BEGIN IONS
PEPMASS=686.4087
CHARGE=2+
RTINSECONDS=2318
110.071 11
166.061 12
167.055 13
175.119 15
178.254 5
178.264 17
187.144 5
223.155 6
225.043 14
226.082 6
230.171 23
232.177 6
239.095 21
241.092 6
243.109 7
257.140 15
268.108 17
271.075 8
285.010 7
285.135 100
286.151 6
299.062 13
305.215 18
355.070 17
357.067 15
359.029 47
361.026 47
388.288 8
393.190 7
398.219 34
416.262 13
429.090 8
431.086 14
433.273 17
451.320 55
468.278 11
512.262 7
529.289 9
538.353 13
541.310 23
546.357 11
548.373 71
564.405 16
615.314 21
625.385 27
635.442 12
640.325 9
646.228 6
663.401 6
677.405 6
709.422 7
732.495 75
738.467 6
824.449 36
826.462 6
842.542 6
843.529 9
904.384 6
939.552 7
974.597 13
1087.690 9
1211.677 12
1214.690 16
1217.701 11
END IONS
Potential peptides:
#1 FHINQPALK(+304.21) [99%]
Mods: a TMTpro tag on K9
Molecular formula: C58[13C]7H103N15[15N]2O15
Calculated monoisotopic mass: 1370.7995 Da
Mass error: +2.4 ppm
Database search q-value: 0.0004
Source protein: Outer mitochondrial transmembrane helix translocase (Atad1, Q9D5T0)
Protein positions: 255-263
Neutral mass: 1370.803 Da
Annotation: 451.320 = y1, 564.405 = y2, 635.442 = y3, 732.495 = y4, 974.597 = y6, 1087.690 = y7, 285.135 = b2, 398.219 = b3, 512.262 = b4, 640.325 = b5, 843.529 = y5-NH3, 257.140 = a2, 677.405 = parent-H2O^2, 110.071 = immonium H, 305.215 = tag ion

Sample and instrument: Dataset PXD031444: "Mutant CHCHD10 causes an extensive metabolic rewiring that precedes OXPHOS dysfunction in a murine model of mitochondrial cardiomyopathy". Sample from Mus musculus. Sample conditions: material: heart. Enzyme: trypsin. Instrument and fragmentation method: Orbitrap Fusion Lumos, HCD.